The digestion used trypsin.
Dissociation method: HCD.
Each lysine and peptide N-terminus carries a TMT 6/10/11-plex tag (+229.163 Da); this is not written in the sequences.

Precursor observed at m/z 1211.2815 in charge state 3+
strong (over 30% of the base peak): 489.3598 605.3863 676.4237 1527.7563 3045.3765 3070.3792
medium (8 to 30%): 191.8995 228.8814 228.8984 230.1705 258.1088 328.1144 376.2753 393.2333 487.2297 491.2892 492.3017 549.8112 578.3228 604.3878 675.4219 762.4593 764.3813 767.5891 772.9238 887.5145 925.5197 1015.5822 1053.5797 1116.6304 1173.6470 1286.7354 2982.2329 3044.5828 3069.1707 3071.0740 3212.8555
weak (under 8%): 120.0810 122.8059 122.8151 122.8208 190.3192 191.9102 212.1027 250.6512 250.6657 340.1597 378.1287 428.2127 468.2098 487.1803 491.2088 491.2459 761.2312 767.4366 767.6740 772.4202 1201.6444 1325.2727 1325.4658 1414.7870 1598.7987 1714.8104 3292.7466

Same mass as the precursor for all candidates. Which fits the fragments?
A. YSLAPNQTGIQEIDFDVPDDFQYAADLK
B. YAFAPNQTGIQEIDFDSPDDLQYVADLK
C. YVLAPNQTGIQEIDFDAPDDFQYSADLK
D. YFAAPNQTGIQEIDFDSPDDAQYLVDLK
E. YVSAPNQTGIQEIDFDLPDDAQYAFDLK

C, sequence YVLAPNQTGIQEIDFDAPDDFQYSADLK.

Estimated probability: 99%
Assignments:
ion	m/z
y1	376.2753
y2	489.3598
y3	604.3878
y4	675.4219
y5	762.4593
y6	925.5197
y7	1053.5797
y11	1527.7563
y11²⁺	764.3813
y12	1598.7987
b1	393.2333
b2	492.3017
b3	605.3863
b4	676.4237
b6	887.5145
b7	1015.5822
b8	1116.6304
b9	1173.6470
b10	1286.7354
b11	1414.7870
internal PN	212.1027
internal QE	258.1088
internal PDD	328.1144
internal PNQ	340.1597
internal DFD	378.1287
internal GIQE	428.2127
F immonium	120.0810
cleaved tag	230.1705